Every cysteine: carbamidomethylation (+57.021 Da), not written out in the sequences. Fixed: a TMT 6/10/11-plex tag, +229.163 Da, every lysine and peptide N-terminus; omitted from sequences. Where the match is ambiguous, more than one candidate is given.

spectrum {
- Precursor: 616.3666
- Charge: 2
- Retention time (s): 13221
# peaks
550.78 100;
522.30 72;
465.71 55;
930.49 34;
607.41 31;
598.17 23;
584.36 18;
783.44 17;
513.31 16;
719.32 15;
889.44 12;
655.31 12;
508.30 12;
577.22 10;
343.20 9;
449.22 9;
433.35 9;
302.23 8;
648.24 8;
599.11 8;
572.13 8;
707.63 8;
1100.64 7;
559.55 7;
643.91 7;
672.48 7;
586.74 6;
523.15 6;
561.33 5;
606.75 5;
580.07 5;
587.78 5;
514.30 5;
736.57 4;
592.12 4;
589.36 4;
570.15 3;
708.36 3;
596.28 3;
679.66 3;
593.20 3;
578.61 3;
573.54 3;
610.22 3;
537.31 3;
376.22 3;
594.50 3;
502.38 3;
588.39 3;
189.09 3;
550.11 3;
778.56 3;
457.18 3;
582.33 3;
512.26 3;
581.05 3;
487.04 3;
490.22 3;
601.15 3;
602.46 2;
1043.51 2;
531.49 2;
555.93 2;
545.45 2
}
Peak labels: 189.09 y2, 302.23 y3, 343.20 b1, 449.22 y4, 513.31 b3, 514.30 b3 isotope, 577.22 y5, 584.36 b4, 607.41 p-H2O²⁺, 648.24 y6, 655.31 b5, 719.32 y7, 783.44 b6, 889.44 y9, 930.49 b7, 1043.51 b8, 1100.64 b9
Peptide call: IGIAAQM[Oxidation]LGL [almost certain]
Mods: oxidation on M7
Error: -1.8 ppm
Matched intensity: 33%
Bonds covered: 8 of 9
Source protein: Short/branched chain specific acyl-CoA dehydrogenase, mitochondrial (Acadsb, P70584)
Protein positions: 295-304
Organism: Rattus norvegicus
Neutral mass: 1230.719 Da

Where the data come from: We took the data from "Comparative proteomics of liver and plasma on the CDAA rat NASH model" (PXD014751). Species of origin: Rattus norvegicus. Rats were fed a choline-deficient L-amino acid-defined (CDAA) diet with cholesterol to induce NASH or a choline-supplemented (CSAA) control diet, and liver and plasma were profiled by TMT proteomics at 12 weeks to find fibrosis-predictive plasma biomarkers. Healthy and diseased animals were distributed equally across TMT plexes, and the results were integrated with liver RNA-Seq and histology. Liver homogenised, or plasma depleted of six abundant proteins; SDS denaturation, TCEP/iodoacetamide, acetone precipitation, trypsin/LysC digest, TMT labelling, high-pH reversed-phase fractionation into 8 fractions; nanoLC C18 75 cm, Orbitrap Fusion Lumos SPS-MS3. Sample details: strain: Han Wistar (RjHan:WI); time: 12 weeks on diet; diet: CDAA and CSAA animals mixed in one TMT plex. The digesting enzyme was trypsin. Measured on Orbitrap Fusion Lumos (CID). Fragments were measured at unit resolution, so match them within 0.5 m/z.